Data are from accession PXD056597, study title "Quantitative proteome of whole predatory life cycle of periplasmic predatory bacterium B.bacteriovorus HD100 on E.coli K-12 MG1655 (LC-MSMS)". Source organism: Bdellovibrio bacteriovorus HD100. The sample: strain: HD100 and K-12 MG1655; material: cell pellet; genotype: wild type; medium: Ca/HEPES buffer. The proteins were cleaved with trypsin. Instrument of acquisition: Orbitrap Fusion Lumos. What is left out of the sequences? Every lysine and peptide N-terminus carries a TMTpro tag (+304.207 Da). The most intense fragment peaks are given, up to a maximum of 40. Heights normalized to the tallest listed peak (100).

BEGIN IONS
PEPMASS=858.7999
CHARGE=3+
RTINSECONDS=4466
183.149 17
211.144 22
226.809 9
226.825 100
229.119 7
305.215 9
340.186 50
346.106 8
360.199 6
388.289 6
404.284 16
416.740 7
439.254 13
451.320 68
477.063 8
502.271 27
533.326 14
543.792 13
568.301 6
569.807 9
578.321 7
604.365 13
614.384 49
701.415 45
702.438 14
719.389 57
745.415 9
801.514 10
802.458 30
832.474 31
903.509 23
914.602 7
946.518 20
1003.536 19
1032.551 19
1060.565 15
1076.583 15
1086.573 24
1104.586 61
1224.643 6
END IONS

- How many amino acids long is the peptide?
  Residue count: 18.

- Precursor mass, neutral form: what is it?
  By the relation M = (m/z − 1.00728) × 3, M is 2573.378 Da.

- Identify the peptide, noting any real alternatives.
  VEADLNGTPIEVETTSYK
ID confidence: 0.99

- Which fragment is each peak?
  451.320 [y1 +K]; 614.384 [y2 +Y]; 701.415 [y3 +S]; 802.458 [y4 +T]; 903.509 [y5 +T]; 1032.551 [y6 +E]; 404.284 [b1 +V]; 533.326 [b2 +E]; 604.365 [b3 +A]; 719.389 [b4 +D]; 832.474 [b5 +L]; 946.518 [b6 +N]; 1003.536 [b7 +G]; 1104.586 [b8 +T]; 1086.573 [b8-H2O]; 1076.583 [a8]; 183.149 [int(PI-CO)]; 211.144 [int(PI)]; 229.119 [int(DL)]; 340.186 [int(PIE)]; 439.254 [int(PIEV)]; 568.301 [int(PIEVE)]; 305.215 [intact tag]

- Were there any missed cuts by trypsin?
  Missed sites: 0.

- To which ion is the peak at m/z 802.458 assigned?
  Identity of m/z 802.458: y4 - the last 4 residues (TSYK), charge 1+.

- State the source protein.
  Major outer membrane protein (Bd0427, Q6MQN4), residues 216 to 233.